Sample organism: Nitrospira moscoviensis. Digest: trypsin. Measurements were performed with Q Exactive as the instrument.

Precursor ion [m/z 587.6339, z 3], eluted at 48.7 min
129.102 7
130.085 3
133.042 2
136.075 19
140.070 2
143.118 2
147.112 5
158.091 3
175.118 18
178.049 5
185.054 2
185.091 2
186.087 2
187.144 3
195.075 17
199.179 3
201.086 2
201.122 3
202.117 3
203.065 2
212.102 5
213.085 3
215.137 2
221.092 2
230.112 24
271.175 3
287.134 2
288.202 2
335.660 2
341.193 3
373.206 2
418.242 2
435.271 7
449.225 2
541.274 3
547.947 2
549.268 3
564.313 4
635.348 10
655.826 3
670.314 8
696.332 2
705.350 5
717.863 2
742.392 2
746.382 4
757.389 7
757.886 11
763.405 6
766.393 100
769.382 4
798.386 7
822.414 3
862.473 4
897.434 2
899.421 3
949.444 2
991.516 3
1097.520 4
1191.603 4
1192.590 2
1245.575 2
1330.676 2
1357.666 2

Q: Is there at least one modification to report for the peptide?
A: No reportable modification.

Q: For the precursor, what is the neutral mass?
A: Subtract 1.00728 from the m/z and multiply the result by 3: 1759.880 Da.

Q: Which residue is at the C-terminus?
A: That is arginine (R).

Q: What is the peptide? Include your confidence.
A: TQPSRAEEVQAEFLR
Confidence: very high, 99%
Also possible: none found

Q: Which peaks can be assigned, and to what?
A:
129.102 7 ?
130.085 3 ?
133.042 2 ?
136.075 19 ?
140.070 2 ?
143.118 2 ?
147.112 5 ?
158.091 3 y1-17
175.118 18 y1
178.049 5 ?
185.054 2 ?
185.091 2 internal PS
186.087 2 ?
187.144 3 ?
195.075 17 ?
199.179 3 ?
201.086 2 internal AE
201.122 3 ?
202.117 3 a2
203.065 2 ?
212.102 5 b2-18
213.085 3 b2-17
215.137 2 ?
221.092 2 ?
230.112 24 b2
271.175 3 y2-17
287.134 2 ?
288.202 2 y2
335.660 2 ?
341.193 3 internal PSR
373.206 2 y6-18^2+
418.242 2 y3-17
435.271 7 y3
449.225 2 ?
541.274 3 internal PSRAE
547.947 2 ?
549.268 3 ?
564.313 4 y4
635.348 10 y5
655.826 3 ?
670.314 8 internal PSRAEE
696.332 2 ?
705.350 5 ?
717.863 2 y12^2+
742.392 2 ?
746.382 4 y6-17
757.389 7 y13-18^2+
757.886 11 y13-17^2+
763.405 6 y6
766.393 100 y13^2+
769.382 4 ?
798.386 7 ?
822.414 3 ?
862.473 4 y7
897.434 2 ?
899.421 3 b8
949.444 2 ?
991.516 3 y8
1097.520 4 ?
1191.603 4 y10
1192.590 2 ?
1245.575 2 ?
1330.676 2 y11-17
1357.666 2 ?